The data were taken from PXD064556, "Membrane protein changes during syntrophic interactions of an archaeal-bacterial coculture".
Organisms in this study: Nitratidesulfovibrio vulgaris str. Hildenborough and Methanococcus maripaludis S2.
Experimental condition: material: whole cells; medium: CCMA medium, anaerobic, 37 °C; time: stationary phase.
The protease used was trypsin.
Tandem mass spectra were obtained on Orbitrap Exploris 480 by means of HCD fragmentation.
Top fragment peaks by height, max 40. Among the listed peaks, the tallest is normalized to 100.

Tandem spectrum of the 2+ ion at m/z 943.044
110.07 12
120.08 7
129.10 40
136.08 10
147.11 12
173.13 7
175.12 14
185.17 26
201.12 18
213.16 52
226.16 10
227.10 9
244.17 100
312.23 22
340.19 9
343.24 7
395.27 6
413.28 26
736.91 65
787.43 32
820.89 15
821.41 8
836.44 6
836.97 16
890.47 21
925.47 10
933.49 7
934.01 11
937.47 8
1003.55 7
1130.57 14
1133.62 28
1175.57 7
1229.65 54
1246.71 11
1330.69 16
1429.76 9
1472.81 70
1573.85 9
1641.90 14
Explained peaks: y_1 = 147.11 | y_2 = 244.17 | y_3 = 343.24 | y_10 = 1133.62 | y_11 = 1246.71 | y_13 = 1472.81 | y_13^2 = 736.91 | y_14 = 1573.85 | y_14^2 = 787.43 | y_15^2 = 836.97 | b_2 = 213.16 | b_3 = 312.23 | b_4 = 413.28 | b_13 = 1429.76 | y_1-18 = 129.10 | y_2-18 = 226.16 | b_4-18 = 395.27 | a_2 = 185.17 | int VT-28 = 173.13 | int VT = 201.12 | int PE = 227.10 | int PEI = 340.19 | Imm-Y = 136.08
Putative IDs:
1) LVVTPEIGEAKEYLVPK [very strong, 99%]
Mods: none | Matched intensity: 72% | Bonds covered: 9 of 16 | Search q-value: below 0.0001 | From protein: DNA-directed RNA polymerase subunit beta' (rpoC, Q727C6) | Organism: Nitratidesulfovibrio vulgaris | Observed mass: 1884.073 Da | Order taken from the database: L1-V2, P5-E6, G8-Y13